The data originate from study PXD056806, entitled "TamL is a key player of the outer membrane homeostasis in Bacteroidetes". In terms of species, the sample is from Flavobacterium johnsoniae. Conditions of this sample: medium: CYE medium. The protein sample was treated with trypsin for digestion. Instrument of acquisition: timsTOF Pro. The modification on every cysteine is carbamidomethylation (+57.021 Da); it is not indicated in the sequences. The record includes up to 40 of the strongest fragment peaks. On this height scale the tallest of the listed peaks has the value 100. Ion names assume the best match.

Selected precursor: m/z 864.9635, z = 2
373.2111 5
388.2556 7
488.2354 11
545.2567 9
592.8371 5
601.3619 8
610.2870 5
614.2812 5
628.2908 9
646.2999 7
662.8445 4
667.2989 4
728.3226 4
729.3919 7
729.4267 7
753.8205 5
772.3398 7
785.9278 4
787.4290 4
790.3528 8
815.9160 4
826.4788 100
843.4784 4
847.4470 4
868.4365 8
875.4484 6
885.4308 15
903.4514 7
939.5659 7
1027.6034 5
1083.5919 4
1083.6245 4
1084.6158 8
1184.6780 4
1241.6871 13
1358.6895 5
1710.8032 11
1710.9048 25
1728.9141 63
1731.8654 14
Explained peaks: 373.2111: b4; 388.2556: y3; 488.2354: b5; 545.2567: b6; 592.8371: y12++; 601.3619: y5; 628.2908: b7-H2O; 646.2999: b7; 729.3919: y15++; 729.4267: y7; 772.3398: b9-H2O; 785.9278: y16++; 790.3528: b9; 826.4788: y8; 875.4484: a10; 885.4308: b10-H2O; 903.4514: b10; 939.5659: y9; 1083.6245: y11; 1184.6780: y12; 1241.6871: y13; 1728.9141: parent
Best match: GTITDGTGSLPGANVQIK - 99%
Elemental formula: C73H125N21O27
Explained intensity: 72%
Cleavages seen: 11 of 17
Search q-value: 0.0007
Peptide ends: one end was not made by the enzyme
Order not fixed by the main ion series: G1-T2, G8-S9, G12-A13, N14-V15, Q16-K18